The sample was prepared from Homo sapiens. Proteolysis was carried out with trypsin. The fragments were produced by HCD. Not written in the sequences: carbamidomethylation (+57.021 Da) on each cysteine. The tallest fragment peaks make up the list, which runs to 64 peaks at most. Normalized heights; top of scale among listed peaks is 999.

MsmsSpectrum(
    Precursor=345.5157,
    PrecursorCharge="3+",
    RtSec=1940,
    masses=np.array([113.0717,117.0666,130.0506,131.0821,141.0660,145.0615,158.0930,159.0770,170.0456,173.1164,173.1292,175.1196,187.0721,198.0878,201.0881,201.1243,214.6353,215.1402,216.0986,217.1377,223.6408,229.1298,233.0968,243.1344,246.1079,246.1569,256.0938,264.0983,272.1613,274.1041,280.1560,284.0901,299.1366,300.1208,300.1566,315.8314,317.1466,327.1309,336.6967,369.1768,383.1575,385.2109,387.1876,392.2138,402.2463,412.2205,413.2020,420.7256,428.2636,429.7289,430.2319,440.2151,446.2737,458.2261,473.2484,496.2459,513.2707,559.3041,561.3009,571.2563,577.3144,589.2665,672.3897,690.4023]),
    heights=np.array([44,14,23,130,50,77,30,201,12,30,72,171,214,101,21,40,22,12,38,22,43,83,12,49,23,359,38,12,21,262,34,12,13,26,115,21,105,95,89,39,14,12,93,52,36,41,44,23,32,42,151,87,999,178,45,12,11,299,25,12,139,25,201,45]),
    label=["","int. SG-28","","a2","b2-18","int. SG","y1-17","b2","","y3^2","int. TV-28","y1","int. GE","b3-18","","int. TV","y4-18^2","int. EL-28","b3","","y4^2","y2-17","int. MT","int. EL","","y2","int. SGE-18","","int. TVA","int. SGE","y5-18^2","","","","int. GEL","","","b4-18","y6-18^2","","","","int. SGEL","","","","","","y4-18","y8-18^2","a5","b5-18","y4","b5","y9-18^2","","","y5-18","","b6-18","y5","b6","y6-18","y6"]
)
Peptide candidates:
  ASGELMTVAR	secure
PTMs: none; Calculated monoisotopic mass: 1033.5226 Da; Intensity explained: 88%; Cleavages seen: 8 of 9; Protein: Glutamate--cysteine ligase catalytic subunit (GCLC, P48506); Residues: 566-575; Taxon: Homo sapiens; Neutral mass: 1033.525 Da; Order not shown by the fragments: A1-S2